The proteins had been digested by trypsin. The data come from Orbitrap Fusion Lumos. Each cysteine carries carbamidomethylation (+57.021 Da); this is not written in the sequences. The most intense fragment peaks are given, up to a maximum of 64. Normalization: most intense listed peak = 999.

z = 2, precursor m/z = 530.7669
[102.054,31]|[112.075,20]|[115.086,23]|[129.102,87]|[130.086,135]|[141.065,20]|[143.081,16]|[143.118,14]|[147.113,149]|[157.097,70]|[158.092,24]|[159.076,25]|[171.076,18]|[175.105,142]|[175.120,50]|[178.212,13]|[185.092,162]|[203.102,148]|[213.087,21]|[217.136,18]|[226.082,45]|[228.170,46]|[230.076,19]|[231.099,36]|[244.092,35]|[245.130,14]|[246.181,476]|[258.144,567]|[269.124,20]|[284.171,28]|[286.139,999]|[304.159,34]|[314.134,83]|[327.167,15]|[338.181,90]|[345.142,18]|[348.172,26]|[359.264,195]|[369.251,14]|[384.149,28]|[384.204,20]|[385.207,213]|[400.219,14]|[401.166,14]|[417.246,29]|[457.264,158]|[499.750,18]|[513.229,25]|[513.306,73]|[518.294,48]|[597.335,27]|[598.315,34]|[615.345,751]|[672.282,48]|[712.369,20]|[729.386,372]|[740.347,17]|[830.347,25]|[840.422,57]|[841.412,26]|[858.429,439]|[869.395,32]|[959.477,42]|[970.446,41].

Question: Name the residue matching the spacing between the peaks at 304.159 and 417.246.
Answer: Gap 113.087: leucine or isoleucine (L/I), residue mass 113.084.

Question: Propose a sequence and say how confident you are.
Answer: TTENPTLER, probability 0.99

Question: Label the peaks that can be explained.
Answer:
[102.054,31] immonium E|[112.075,20] unknown|[115.086,23] unknown|[129.102,87] unknown|[130.086,135] unknown|[141.065,20] unknown|[143.081,16] unknown|[143.118,14] unknown|[147.113,149] unknown|[157.097,70] unknown|[158.092,24] y1-17|[159.076,25] unknown|[171.076,18] unknown|[175.105,142] a2|[175.120,50] y1|[178.212,13] unknown|[185.092,162] b2-18|[203.102,148] b2|[213.087,21] unknown|[217.136,18] unknown|[226.082,45] unknown|[228.170,46] unknown|[230.076,19] unknown|[231.099,36] unknown|[244.092,35] unknown|[245.130,14] unknown|[246.181,476] unknown|[258.144,567] unknown|[269.124,20] unknown|[284.171,28] unknown|[286.139,999] unknown|[304.159,34] y2|[314.134,83] b3-18|[327.167,15] unknown|[338.181,90] unknown|[345.142,18] int(TEN)|[348.172,26] unknown|[359.264,195] unknown|[369.251,14] unknown|[384.149,28] unknown|[384.204,20] unknown|[385.207,213] unknown|[400.219,14] y3-17|[401.166,14] unknown|[417.246,29] y3|[457.264,158] unknown|[499.750,18] unknown|[513.229,25] unknown|[513.306,73] unknown|[518.294,48] y4|[597.335,27] y5-18|[598.315,34] y5-17|[615.345,751] y5|[672.282,48] unknown|[712.369,20] unknown|[729.386,372] y6|[740.347,17] b7-17|[830.347,25] unknown|[840.422,57] y7-18|[841.412,26] unknown|[858.429,439] y7|[869.395,32] unknown|[959.477,42] y8|[970.446,41] unknown.

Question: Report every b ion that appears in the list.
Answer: b2.

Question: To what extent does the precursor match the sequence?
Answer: With a calculated m/z of 530.7671, the error comes to -0.4 ppm.

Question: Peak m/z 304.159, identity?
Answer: That's y2 at m/z 304.159, in other words the last 2 residues (ER), charge 1+.